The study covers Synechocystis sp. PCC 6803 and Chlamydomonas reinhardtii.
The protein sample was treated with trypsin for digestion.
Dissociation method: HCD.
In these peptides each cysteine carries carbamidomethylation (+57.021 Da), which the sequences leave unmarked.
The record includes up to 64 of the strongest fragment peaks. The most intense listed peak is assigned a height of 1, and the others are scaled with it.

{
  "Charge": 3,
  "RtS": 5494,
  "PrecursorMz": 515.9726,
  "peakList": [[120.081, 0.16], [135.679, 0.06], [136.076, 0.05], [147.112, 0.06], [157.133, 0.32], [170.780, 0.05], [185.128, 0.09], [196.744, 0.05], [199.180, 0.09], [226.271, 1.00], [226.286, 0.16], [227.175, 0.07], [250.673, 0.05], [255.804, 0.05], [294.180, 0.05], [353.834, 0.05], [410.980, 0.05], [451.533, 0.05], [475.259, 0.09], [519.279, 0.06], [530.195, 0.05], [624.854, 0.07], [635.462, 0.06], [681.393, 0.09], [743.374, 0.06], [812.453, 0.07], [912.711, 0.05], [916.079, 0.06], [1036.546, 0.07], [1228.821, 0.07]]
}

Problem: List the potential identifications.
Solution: ALLLVSHELYLFK
ID confidence: 99%
Close rivals: none in contention

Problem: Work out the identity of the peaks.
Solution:
147.112 y1+
294.180 y2+
812.453 y6+
475.259 y7++
1036.546 y8+
624.854 y10++
681.393 y11++
185.128 b2+
157.133 a2+
519.279 internal ELYL
120.081 imm. F
136.076 imm. Y

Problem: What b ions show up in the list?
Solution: b2.

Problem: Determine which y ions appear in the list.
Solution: y1, y2, y6, y7, y8, y10 and y11.

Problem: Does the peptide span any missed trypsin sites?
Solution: Zero.